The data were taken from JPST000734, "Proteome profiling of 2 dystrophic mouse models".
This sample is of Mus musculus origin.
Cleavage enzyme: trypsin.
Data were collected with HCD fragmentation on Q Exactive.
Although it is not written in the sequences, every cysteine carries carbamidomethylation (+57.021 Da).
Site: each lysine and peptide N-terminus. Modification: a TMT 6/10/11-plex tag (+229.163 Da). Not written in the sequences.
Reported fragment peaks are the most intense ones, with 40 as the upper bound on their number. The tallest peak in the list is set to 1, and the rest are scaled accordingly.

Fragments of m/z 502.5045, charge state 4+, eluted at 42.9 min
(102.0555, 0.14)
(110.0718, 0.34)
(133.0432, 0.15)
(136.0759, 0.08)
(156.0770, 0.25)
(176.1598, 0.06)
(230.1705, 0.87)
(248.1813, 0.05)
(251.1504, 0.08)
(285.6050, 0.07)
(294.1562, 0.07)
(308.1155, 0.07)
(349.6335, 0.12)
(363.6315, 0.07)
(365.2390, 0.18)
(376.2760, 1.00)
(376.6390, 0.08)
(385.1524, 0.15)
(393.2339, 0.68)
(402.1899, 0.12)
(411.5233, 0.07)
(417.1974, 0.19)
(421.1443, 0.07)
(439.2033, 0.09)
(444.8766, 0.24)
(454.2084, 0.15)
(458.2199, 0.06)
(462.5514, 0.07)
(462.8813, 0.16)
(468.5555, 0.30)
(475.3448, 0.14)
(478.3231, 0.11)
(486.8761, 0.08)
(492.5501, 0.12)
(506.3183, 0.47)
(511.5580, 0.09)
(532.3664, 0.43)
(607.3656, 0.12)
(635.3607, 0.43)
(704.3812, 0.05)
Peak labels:
m/z 376.2760: y1 +K
m/z 475.3448: y2 +V
m/z 532.3664: y3 +G
m/z 393.2339: b1 +Y
m/z 506.3183: b2 +L
m/z 635.3607: b3 +E
m/z 365.2390: a1
m/z 478.3231: a2
m/z 607.3656: a3
m/z 102.0555: imm(E)
m/z 133.0432: imm(C(cam))
m/z 136.0759: imm(Y)
m/z 230.1705: intact tag
Top hit: YLECSALQQDGVK with a calcium ion in place of two protons (+37.947 Da); the site is not settled
Confidence in the match: fairly confident
Could also be: none close
Protein's organism: Mus musculus